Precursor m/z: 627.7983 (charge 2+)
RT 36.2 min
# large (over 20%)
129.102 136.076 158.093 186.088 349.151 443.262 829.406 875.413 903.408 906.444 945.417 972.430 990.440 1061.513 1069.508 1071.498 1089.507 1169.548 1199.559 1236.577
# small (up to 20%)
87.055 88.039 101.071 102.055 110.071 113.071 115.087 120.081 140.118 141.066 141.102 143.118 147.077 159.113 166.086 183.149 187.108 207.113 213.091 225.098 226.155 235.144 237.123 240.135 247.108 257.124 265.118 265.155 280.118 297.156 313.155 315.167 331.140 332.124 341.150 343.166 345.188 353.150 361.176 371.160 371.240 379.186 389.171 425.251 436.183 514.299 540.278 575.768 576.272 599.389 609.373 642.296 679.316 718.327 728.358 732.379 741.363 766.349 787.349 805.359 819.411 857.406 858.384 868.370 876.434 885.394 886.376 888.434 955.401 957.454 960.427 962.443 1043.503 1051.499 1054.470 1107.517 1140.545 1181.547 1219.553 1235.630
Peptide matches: {"NAYSSRSHSVF": "99%"}
Mods: none; Theoretical neutral mass: 1253.5789 Da; Explained intensity: 56%; Bonds covered: 10 of 10; From protein: Kinesin-like protein KIF11 (KIF11, P52732); Protein positions: 229-239; Organism: Homo sapiens; Residues the ladder does not order: none
Peaks accounted for: [(166.086, "y1"), (265.155, "y2"), (732.379, "y6"), (819.411, "y7"), (906.444, "y8"), (1069.508, "y9"), (1140.545, "y10"), (186.088, "b2"), (349.151, "b3"), (436.183, "b4"), (679.316, "b6"), (766.349, "b7"), (903.408, "b8"), (990.440, "b9"), (1089.507, "b10"), (888.434, "y8-18"), (1051.499, "y9-18"), (331.140, "b3-18"), (332.124, "b3-17"), (885.394, "b8-18"), (886.376, "b8-17"), (972.430, "b9-18"), (1071.498, "b10-18"), (87.055, "a1"), (158.093, "a2"), (875.413, "a8"), (962.443, "a9"), (1061.513, "a10"), (159.113, "int(SV-28)"), (187.108, "int(SV)"), (225.098, "int(SH)"), (110.071, "imm. H"), (120.081, "imm. F"), (136.076, "imm. Y")]

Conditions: Species listed for the study: Homo sapiens and Human immunodeficiency virus 1. The sample: strain: CD4.221-C*12:02; material: B lymphoblastoid cells; treatment: HIV-1 NL4-3 PolV472A infection; genotype: virus Pol V472A mutant; time: 3 days post infection; extract: HLA class I peptides (W6/32 immunoprecipitation); fraction: even fraction pool. Take into account that no protease digestion was applied to these peptides. The data come from Q Exactive HF.